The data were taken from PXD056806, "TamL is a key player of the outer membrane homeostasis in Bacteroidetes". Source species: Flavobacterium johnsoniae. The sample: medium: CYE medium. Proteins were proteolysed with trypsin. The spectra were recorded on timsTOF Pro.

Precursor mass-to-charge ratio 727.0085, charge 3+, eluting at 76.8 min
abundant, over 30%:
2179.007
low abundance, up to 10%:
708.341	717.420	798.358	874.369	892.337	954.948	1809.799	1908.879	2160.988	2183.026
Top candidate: GNVVTNPGDLMYYGIDATIK plus a calcium ion in place of two protons (+37.947 Da), site not determined (confidence 0.40)
Peak identities: y7 (717.420), b9 (892.337), y17(2+) (954.948), y16 (1809.799), y17 (1908.879), precursor (2179.007)